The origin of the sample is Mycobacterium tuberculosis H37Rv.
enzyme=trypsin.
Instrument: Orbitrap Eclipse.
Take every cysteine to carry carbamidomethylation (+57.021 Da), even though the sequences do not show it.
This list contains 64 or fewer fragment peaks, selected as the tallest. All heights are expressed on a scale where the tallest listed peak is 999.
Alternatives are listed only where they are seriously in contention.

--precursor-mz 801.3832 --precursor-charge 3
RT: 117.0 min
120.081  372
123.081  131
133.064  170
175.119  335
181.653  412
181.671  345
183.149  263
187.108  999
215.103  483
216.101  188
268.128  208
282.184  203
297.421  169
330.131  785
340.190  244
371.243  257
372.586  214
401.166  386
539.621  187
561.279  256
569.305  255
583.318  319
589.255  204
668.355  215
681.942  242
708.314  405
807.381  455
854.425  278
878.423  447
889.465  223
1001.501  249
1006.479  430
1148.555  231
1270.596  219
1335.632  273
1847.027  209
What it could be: {"DVDAPLETQVADAAQAVM(ox)EAWR": "90%"}
PTMs: oxidation on M18; Calculated mass: 2401.1220 Da; Precursor mass error: +2.4 ppm; Backbone bonds with an ion: 10 of 21; Protein: Probable transcriptional regulatory protein (Possibly ArsR-family) (Rv0576, O53773); Location: 310-331; Neutral mass: 2401.128 Da
Ion assignments: y1 175.119 | a2 187.108 | b2 215.103 | b3 330.131 | internal-PLE 340.190 | b4 401.166 | y4 561.279 | y5 708.314 | y6 807.381 | y7 878.423 | y18++ 1001.501 | y8 1006.479 | y10 1148.555